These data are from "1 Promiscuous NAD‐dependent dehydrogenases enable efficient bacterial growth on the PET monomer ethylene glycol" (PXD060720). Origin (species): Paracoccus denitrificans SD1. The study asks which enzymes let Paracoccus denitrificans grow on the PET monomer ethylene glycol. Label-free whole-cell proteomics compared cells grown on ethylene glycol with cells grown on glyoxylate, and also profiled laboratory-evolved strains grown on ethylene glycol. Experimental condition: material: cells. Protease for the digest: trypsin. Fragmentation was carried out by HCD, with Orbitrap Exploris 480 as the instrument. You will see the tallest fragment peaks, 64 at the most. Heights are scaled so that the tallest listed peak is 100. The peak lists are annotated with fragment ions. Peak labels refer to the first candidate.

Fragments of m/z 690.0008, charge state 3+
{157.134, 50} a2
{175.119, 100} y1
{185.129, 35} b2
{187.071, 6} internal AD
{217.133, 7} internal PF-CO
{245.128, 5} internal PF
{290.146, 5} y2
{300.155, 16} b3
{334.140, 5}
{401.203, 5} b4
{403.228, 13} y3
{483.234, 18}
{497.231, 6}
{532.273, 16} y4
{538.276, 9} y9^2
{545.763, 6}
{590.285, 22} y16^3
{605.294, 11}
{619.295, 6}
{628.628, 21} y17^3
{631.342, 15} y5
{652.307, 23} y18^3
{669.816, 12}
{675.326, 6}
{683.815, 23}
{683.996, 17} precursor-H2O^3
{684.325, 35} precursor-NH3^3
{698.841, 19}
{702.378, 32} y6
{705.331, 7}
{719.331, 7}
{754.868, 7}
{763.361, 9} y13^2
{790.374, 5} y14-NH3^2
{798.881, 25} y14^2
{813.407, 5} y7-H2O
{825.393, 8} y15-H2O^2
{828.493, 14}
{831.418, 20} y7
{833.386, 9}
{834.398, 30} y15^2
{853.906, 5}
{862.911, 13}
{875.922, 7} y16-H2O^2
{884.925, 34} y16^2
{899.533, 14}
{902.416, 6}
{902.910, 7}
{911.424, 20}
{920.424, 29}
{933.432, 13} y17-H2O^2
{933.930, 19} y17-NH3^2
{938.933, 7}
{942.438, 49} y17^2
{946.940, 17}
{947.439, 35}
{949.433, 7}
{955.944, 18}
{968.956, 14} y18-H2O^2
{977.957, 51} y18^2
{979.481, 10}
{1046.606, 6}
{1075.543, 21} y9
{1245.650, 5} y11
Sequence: LADTAAELGLPFEAVELDR with a calcium ion in place of two protons (+37.947 Da); the site is not settled (0.90)
Protein: Iminosuccinate reductase (bhcD, A1B8Z0)
Residues: 168-186
Precursor neutral mass: 2066.981 Da